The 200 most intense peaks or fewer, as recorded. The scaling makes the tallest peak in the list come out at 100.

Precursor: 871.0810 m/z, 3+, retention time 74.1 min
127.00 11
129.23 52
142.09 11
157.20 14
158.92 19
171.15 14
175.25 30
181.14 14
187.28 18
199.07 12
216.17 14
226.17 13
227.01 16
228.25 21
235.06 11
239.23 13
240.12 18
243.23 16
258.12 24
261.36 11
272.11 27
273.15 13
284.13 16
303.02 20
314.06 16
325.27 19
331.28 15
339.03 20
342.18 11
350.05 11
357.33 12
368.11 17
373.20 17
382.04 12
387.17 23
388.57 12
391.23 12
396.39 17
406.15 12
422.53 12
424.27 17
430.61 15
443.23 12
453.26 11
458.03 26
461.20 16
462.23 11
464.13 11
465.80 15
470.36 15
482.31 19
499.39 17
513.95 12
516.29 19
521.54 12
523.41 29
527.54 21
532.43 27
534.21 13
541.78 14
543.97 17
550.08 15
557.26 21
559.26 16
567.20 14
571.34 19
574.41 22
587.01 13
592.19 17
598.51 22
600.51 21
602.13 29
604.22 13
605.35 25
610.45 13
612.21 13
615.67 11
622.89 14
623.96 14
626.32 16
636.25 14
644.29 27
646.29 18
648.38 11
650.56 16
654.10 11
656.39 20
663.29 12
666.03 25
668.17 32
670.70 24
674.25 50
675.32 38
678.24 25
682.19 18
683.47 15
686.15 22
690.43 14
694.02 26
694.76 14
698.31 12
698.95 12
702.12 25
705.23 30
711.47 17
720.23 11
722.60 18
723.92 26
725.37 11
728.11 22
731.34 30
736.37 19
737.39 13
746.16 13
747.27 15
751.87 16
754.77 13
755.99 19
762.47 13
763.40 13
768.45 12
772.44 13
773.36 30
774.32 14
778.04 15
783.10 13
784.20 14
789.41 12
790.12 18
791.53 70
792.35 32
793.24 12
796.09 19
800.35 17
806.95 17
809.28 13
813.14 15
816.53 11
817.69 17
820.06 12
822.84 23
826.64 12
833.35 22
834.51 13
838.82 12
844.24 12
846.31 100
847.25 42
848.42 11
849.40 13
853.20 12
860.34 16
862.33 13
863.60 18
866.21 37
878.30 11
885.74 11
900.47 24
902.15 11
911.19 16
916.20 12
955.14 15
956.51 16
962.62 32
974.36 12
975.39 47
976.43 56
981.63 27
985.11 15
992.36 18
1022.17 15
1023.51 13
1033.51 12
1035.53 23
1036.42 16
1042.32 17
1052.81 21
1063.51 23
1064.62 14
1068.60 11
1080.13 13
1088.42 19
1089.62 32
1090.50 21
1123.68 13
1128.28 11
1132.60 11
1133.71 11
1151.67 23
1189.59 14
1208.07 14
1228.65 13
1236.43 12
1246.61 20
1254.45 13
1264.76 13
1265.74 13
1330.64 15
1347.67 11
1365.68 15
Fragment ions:
ion	m/z
y4	516.29
y7	789.41
y8	846.31
y9	975.39
y10	1088.42
y11	1189.59
y12	1246.61
y13	1347.67
y14^2	731.34
b4	443.23
b5	557.26
b6	644.29
b7	791.53
b8	878.30
b9	992.36
b10	1063.51
b13	1365.68
b13^2	683.47
b15^2	762.47
b7-H2O	773.36
a1	129.23
y6 or y13^2	674.25
b7-H2O isotope	774.32
b7 isotope	792.35
y8 isotope	847.25
b10 isotope	1064.62
Putative peptide: RSQANSFSNASNTGTLEGDSANLNR
Est. probability: 0.99
PTMs: none
Chemical formula: C103H167N37O43
Calculated mass: 2610.2018 Da
Share of listed intensity explained: 20%
Bonds covered: 16 of 24
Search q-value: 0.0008
Order taken from the database: R1-A4, D19-A21, N22-R25

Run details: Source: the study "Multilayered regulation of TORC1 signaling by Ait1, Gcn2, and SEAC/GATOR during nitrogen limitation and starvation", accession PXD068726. Species: Saccharomyces cerevisiae. The protein sample was treated with trypsin for digestion. Acquisition instrument: Orbitrap Fusion Lumos. Fragment m/z values are accurate only to about 0.5.